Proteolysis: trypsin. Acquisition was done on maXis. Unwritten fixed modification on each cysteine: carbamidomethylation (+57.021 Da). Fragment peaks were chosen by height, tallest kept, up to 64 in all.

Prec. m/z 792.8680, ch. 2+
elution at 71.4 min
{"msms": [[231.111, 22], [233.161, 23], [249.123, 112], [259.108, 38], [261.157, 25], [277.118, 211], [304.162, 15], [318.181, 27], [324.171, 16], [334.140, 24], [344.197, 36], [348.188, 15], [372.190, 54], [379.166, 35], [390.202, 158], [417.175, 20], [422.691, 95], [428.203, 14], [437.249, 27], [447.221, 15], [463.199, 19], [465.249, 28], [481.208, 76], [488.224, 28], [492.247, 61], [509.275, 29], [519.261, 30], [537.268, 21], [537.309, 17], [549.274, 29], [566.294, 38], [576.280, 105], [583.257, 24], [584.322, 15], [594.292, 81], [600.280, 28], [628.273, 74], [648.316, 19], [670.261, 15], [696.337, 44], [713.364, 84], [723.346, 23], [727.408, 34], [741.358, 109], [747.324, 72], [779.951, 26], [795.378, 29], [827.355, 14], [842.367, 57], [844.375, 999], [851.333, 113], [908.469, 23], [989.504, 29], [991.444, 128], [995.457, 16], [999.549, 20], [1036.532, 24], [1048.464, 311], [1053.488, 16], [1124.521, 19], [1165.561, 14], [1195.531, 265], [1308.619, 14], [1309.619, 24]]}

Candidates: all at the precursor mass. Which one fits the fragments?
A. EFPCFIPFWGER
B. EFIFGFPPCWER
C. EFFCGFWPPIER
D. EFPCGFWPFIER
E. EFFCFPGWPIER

Candidate B: EFIFGFPPCWER.

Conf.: almost certain, 99%
Annotated peaks:
304.162  y2
747.324  y5
844.375  y6
422.691  y6^2
991.444  y7
1048.464  y8
1195.531  y9
1308.619  y10
277.118  b2
390.202  b3
537.268  b4
594.292  b5
741.358  b6
827.355  y6-NH3
259.108  b2-H2O
372.190  b3-H2O
519.261  b4-H2O
576.280  b5-H2O
723.346  b6-H2O
249.123  a2
509.275  a4
566.294  a5
713.364  a6
261.157  internal FI
318.181  internal IFG
465.249  internal FIFG
670.261  internal PPCWE